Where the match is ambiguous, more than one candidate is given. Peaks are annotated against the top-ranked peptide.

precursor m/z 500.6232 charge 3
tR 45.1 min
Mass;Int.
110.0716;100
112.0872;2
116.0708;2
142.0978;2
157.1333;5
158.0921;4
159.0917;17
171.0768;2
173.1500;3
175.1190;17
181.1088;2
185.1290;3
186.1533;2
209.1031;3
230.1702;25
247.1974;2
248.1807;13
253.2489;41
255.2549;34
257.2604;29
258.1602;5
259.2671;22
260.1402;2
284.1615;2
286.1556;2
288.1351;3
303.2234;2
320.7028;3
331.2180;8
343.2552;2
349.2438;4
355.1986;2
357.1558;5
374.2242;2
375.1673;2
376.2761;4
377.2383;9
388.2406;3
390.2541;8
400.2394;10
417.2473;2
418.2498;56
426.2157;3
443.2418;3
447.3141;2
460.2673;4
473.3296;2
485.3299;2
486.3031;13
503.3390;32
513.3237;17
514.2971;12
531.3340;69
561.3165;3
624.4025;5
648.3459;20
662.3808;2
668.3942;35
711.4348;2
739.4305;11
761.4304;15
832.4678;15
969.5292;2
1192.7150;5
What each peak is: 110.0716 [imm H] | 531.3340 [b(3)] | 418.2498 [b(2)] | 668.3942 [b(4)] | 503.3390 [a(3)] | 230.1702 [cleaved tag] | 648.3459 [y(5)] | 175.1190 [y(1)] | 159.0917 [imm W] | 513.3237 [b(3)-H2O] | 832.4678 [y(7)] | 761.4304 [y(6)] | 739.4305 [b(5)] | 400.2394 [b(2)-H2O] | 331.2180 [b(1)] | 390.2541 [a(2)] | 157.1333 [internal AI-CO] | 357.1558 [internal STW-H2O] | 258.1602 [internal WV-CO] | 158.0921 [y(1)-NH3] | 460.2673 [y(3)] | 443.2418 [y(3)-NH3] | 209.1031 [internal HA] | 561.3165 [y(4)] | 185.1290 [internal AI] | 288.1351 [internal TW] | 303.2234 [a(1)] | 260.1402 [internal TW-CO] | 181.1088 [internal HA-CO] | 711.4348 [a(5)] | 375.1673 [internal STW] | 286.1556 [internal WV] | 969.5292 [y(8)] | 112.0872 [imm R-NH3]
ID: [TMT6plex]-TSIHAISTWVR
Probability: 99%
Modified residues: a TMT 6/10/11-plex tag on the N-terminus; Chemical formula: C65[13C]4H111N18[15N]O18; Calculated monoisotopic mass: 1498.8459 Da; Matched intensity: 69%; Backbone bonds with an ion: 9 of 10; From protein: ER lumen protein retaining receptor (KIW84_074072, A0A9D4VRB7); Position in protein: 6-16; Precursor neutral mass: 1498.848 Da

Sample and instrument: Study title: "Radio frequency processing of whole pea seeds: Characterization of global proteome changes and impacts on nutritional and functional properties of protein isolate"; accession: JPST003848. Sample species: Lathyrus oleraceus subsp. oleraceus. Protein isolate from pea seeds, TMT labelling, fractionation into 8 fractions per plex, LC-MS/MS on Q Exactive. Sample details: material: seed protein isolate. Cleavage enzyme: trypsin. The experiment used Q Exactive as its mass spectrometer.